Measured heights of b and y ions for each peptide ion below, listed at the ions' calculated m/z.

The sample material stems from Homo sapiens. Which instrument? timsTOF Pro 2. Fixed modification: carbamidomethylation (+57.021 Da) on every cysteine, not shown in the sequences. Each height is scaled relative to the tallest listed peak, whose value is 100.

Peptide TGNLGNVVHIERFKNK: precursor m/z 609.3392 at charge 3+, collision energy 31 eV
273.119	67	b3
386.203	26	b4
443.225	58	b5
585.841	46	y9++
635.375	22	y10++
656.336	42	b7
692.396	67	y11++
692.420	32	y5
720.907	100	y12++
755.405	59	b8
777.449	68	y13++
783.431	75	b14++
834.471	84	y14++
862.981	84	y15++
934.547	26	y7
1071.606	67	y8

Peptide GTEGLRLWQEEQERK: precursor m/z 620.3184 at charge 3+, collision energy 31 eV
303.214	100	y2
345.182	46	y5++
432.257	50	y3
473.733	49	y7++
521.277	58	b9++
560.315	26	y4
614.326	41	b6
689.358	33	y5
701.365	32	y10++
727.410	21	b7
757.907	26	y11++
786.418	35	y12++
818.400	38	y6
850.939	37	y13++
913.489	53	b8
946.459	20	y7
1041.548	17	b9

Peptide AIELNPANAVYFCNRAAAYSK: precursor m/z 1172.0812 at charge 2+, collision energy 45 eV
314.171	100	b3
427.255	58	b4
468.245	70	y4
539.282	44	y5
541.298	28	b5
638.351	44	b6

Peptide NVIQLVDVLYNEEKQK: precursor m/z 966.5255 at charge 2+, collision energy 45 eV
275.171	46	y2
327.203	45	b3
403.266	100	y3
455.261	55	b4
568.345	48	b5
661.352	74	y5
667.414	36	b6
881.509	42	b8
938.458	43	y7
1051.542	41	y8
1150.610	47	y9
1157.656	30	b10
1265.637	50	y10
1364.706	64	y11

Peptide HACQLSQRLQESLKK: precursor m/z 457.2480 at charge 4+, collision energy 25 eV
275.208	42	y2
349.158	49	b6++
369.134	33	b3
475.324	39	y4
491.238	33	b8++
497.193	100	b4
547.780	39	b9++
565.338	41	y9++
604.366	18	y5
608.854	45	y10++
610.277	22	b5
611.809	19	b10++
665.396	43	y11++
719.846	20	b12++
732.425	38	y6
845.509	15	y7

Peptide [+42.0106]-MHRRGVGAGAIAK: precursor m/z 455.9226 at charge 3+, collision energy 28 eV
218.150	31	y2
454.238	22	b8++
459.293	22	y5
482.748	35	b9++
518.267	100	b10++
574.809	45	b11++
610.327	25	b12++
623.319	22	b4
686.420	7	y8
1035.526	2	b10
1148.611	14	b11

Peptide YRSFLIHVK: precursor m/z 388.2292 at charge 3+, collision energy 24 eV
246.181	44	y2
305.208	100	y5++
383.240	45	y3
407.204	97	b3
496.324	97	y4
554.272	74	b4
609.408	56	y5
667.356	51	b5
780.440	59	b6

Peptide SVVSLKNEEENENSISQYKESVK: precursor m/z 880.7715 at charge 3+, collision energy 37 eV
333.213	69	y3
484.756	91	y8++
590.351	31	y5
780.363	51	b14++
827.900	83	y14++
857.473	22	b8
880.421	100	b16++
881.473	71	y7
968.505	32	y8
1078.011	51	y18++
1090.029	75	b19++
1115.558	6	b10
1168.621	40	y10
1178.069	52	y20++
1198.067	50	b21++
1227.603	48	y21++
1247.601	37	b22++
1525.749	44	y13

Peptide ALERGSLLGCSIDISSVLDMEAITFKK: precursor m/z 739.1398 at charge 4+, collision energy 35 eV
422.276	37	y3
470.272	24	b4
484.268	40	y8++
598.323	56	y10++
629.335	59	b12++
647.857	39	y11++
707.445	29	y6
727.410	100	b7
734.889	38	y13++
791.431	41	y14++
836.488	28	y7
840.494	45	b8
848.945	33	y15++
879.956	41	b17++
897.515	26	b9
949.003	43	y17++
967.528	25	y8
1029.018	62	y18++
1057.529	36	y19++
1057.546	27	b10
1059.532	40	b20++
1082.555	27	y9
1144.578	32	b11
1294.708	22	y11

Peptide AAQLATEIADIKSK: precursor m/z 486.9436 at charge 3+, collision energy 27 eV
234.145	78	y2
271.140	99	b3
331.198	75	y6++
362.240	99	y3
455.261	51	b5
475.324	45	y4
502.785	22	y9++
538.303	78	y10++
590.351	57	y5
594.845	100	y11++
658.875	53	y12++
661.388	95	y6
685.352	64	b7
694.393	80	y13++
774.472	85	y7
903.515	84	y8
1004.562	64	y9
1075.599	45	y10
1188.683	6	y11

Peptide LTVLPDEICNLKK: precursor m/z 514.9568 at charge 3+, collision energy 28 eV
314.207	27	b3
502.335	15	y4
558.790	100	y9++
615.332	25	y10++
662.365	21	y5
664.866	13	y11++
715.390	18	y12++
775.449	14	y6
904.492	20	y7
1019.519	23	y8
1116.572	5	y9
1229.656	4	y10